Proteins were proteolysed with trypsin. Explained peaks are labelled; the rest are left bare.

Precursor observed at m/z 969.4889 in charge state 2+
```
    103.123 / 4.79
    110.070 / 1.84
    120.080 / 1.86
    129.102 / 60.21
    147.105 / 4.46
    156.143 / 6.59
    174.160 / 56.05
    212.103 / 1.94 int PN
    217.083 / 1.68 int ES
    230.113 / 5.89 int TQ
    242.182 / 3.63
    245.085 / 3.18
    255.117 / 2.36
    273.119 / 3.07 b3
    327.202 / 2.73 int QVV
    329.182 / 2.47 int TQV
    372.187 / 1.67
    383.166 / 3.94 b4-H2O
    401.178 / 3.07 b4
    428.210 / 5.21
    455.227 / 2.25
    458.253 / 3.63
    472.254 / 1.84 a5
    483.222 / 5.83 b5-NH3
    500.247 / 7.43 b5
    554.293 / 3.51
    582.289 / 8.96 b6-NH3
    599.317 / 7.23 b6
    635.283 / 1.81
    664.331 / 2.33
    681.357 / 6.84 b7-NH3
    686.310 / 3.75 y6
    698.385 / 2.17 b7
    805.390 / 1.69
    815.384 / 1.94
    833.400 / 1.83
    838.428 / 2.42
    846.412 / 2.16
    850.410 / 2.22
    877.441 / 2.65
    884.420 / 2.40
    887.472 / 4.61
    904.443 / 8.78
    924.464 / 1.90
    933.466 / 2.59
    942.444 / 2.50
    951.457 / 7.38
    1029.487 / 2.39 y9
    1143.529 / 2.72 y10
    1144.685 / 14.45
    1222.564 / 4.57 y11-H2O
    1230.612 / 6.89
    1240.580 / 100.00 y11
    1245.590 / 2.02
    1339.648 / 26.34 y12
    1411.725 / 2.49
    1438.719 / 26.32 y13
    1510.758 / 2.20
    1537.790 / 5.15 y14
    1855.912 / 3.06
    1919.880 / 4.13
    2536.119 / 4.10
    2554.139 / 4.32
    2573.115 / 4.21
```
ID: GNTQVVVPNLTESYSSSR
Match confidence: fairly high
Lower-ranked matches: none
PTMs: none
Molecular formula: C81H132N24O31
Mass error: +7.3 ppm
Cleavages seen: 8 of 17
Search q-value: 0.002